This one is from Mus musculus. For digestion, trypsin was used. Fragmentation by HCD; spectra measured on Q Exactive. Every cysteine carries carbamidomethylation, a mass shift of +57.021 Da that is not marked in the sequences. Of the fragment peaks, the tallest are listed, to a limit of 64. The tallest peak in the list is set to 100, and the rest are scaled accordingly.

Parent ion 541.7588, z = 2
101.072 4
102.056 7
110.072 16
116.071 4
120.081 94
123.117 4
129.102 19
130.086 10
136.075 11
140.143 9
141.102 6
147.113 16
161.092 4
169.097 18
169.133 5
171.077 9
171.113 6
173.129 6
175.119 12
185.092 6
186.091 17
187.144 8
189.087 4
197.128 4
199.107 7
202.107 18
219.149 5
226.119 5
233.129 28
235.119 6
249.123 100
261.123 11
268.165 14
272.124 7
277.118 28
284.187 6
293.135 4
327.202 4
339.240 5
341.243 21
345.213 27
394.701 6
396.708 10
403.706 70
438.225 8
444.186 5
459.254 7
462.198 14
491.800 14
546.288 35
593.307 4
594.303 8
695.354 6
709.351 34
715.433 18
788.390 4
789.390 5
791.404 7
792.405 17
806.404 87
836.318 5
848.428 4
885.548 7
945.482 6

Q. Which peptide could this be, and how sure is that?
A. FEPYSNPTK
Reliability: 99%
Alternative assignments: none found

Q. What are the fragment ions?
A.
mz,ion
147.113,y1
345.213,y3
459.254,y4
546.288,y5
709.351,y6
806.404,y7
403.706,y7^2
277.118,b2
129.102,y1-H2O
130.086,y1-NH3
327.202,y3-H2O
788.390,y7-H2O
394.701,y7-H2O^2
249.123,a2
171.113,int PT-CO
199.107,int PT
233.129,int PY-CO
261.123,int PY
462.198,int PYSN
102.056,imm. E
120.081,imm. F
136.075,imm. Y

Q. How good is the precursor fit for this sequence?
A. Using the theoretical m/z of 541.7613, one obtains an error of -4.6 ppm.

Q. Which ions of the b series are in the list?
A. b2.